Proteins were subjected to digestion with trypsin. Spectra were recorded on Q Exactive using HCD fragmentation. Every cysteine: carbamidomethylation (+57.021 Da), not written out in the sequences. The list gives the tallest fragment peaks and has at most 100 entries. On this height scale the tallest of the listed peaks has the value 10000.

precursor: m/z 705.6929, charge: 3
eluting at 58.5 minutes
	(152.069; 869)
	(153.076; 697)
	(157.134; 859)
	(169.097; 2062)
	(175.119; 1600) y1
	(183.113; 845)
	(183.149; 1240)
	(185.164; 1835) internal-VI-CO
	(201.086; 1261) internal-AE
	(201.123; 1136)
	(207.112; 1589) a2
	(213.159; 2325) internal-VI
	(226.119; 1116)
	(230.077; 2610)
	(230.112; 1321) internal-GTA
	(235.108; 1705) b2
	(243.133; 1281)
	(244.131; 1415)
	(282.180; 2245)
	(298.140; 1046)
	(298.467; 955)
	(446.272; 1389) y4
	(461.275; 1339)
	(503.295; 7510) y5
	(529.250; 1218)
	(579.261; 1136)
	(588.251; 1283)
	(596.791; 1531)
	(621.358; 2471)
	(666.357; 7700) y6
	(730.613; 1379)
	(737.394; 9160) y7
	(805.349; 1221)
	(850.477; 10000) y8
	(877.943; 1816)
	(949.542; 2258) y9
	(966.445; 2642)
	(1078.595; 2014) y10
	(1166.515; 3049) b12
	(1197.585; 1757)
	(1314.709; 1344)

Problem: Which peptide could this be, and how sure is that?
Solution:
1. YASSAVMQGAAEVIAYGTAVR: 0.99

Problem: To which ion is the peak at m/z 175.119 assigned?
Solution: The m/z 175.119 peak is y1, meaning the last residue (R), charge 1+.

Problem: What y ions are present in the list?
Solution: y1, y4, y5, y6, y7, y8, y9 and y10.

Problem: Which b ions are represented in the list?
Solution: b2 and b12.